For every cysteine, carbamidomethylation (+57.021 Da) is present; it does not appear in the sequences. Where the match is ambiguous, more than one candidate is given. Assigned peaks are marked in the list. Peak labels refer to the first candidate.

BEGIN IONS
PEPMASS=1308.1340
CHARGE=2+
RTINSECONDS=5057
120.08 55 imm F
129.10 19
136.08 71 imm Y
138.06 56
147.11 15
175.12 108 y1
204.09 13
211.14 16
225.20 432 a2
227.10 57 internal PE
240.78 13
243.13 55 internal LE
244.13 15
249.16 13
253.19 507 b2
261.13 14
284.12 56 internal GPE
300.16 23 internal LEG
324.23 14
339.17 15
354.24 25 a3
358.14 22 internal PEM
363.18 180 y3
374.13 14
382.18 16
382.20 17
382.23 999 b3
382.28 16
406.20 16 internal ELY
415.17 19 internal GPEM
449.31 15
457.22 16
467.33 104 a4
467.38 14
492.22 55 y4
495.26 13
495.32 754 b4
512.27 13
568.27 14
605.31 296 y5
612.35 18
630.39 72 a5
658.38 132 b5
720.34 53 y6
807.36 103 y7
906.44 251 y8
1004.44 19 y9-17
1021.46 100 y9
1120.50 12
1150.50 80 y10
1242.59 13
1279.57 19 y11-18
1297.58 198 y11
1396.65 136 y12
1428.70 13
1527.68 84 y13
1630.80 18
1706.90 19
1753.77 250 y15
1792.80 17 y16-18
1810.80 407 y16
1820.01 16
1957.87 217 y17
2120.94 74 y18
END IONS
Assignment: [+26.0157]-LLELYFGPEMVFEDVSDLEGMR - 90%
Mods: an acetaldehyde adduct on the N-terminus | Precursor mass error: +7.6 ppm | Intensity explained: 93% | Bonds covered: 18 of 21 | From protein: Oligopeptidase F (pepF, Q73JD6) | Protein positions: 518-539

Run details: Sample organism: Treponema denticola ATCC 35405. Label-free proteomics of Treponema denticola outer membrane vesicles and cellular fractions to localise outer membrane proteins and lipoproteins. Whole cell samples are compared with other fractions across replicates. Experimental condition: strain: ATCC 35405. Digested with trypsin. Fragmentation: HCD; instrument: Q Exactive.